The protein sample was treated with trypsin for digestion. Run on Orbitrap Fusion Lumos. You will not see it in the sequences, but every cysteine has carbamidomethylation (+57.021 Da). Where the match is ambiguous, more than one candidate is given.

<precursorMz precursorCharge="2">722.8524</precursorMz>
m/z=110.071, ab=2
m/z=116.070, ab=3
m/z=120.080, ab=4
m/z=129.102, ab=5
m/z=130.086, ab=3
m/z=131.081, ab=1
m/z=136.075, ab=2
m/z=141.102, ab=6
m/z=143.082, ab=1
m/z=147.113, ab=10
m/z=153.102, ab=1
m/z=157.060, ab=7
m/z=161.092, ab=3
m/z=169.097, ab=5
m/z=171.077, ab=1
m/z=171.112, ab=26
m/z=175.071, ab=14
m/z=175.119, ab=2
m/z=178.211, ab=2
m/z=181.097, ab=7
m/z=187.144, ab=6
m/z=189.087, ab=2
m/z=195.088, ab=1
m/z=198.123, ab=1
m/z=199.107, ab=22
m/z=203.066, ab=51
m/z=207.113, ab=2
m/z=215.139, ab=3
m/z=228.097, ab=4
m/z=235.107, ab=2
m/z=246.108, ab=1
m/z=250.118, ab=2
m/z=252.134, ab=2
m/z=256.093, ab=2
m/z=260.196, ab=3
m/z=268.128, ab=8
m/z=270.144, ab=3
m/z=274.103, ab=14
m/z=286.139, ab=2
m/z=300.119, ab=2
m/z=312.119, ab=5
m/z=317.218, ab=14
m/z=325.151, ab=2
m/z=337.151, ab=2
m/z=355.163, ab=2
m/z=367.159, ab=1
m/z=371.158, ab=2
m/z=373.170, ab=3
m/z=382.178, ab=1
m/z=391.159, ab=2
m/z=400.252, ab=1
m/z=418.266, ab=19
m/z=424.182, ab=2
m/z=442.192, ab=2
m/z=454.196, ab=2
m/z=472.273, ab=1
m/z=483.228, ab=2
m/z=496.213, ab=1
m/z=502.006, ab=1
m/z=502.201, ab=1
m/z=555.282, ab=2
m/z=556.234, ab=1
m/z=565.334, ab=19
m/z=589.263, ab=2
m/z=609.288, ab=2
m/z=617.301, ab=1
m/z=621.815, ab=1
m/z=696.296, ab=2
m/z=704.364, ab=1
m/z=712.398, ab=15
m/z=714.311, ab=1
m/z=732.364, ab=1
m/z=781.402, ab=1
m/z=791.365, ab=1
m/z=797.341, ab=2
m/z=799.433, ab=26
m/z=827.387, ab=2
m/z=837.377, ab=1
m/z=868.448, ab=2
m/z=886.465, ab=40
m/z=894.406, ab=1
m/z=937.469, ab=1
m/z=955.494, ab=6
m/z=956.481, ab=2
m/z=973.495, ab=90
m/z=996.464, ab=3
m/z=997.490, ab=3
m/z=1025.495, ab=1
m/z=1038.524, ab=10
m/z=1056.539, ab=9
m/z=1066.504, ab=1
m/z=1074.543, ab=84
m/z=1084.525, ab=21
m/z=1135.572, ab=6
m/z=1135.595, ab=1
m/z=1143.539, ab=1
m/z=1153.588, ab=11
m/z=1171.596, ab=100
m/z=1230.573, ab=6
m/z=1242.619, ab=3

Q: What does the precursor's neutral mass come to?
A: 1443.690 Da. Working: subtract the proton mass 1.00728 from the m/z, then multiply by 2.

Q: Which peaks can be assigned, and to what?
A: {"120.080": "Imm-F", "129.102": "y1-H2O+", "130.086": "y1-NH3+", "141.102": "int AP-CO", "147.113": "y1+", "161.092": "int TS-CO", "169.097": "int AP", "171.077": "int TS-H2O", "171.112": "int GL", "175.071": "a2+", "181.097": "int PT-H2O", "189.087": "int TS", "199.107": "int PT", "203.066": "b2+", "207.113": "int SF-CO", "235.107": "int SF", "246.108": "a3+", "252.134": "int APT-H2O", "256.093": "b3-H2O+", "260.196": "y2+", "268.128": "int PTS-H2O", "270.144": "int APT", "274.103": "b3+", "286.139": "int PTS", "317.218": "y3+", "371.158": "b4+", "373.170": "int PTSS", "382.178": "int SFF", "400.252": "y4-H2O+", "418.266": "y4+", "454.196": "b5-H2O+", "565.334": "y5+", "621.815": "y12++", "712.398": "y6+", "799.433": "y7+", "868.448": "y8-H2O+", "886.465": "y8+", "955.494": "y9-H2O+", "973.495": "y9+", "1056.539": "y10-H2O+", "1074.543": "y10+", "1153.588": "y11-H2O+", "1171.596": "y11+"}

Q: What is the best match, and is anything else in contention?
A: SDAPTSSSFFTGLK (near certain, 99%)

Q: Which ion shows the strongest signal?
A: m/z 1171.596 is assigned as y11+, that is, the last 11 residues (PTSSSFFTGLK), charge 1+.

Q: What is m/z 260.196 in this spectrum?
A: Ion y2+ is the peak at m/z 260.196: the last 2 residues (LK), charge 1+.